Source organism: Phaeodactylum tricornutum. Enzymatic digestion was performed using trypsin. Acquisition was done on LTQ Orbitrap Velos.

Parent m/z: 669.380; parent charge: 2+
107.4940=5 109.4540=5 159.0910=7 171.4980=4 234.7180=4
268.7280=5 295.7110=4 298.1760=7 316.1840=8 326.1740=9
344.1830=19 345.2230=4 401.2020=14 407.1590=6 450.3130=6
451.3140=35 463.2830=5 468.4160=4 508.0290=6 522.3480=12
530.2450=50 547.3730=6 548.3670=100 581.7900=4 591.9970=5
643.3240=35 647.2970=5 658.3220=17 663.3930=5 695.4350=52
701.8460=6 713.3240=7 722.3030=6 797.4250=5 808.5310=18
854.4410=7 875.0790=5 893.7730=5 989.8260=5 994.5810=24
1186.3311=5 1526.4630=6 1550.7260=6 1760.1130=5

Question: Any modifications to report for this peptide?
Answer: Yes. To report: acetylation on the N-terminus and an iTRAQ 8-plex tag on K9.

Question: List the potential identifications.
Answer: [+42.0106]-TSIGELFPK[+304.2054] 0.99

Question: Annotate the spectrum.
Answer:
* 548.3670 = y2+
* 695.4350 = y3+
* 530.2450 = b5+
* 643.3240 = b6+
* 451.3140 = y1+
* 994.5810 = y6+
* 344.1830 = b3+
* 808.5310 = y4+
* 401.2020 = b4+
* 326.1740 = b3-H2O+
* 316.1840 = a3+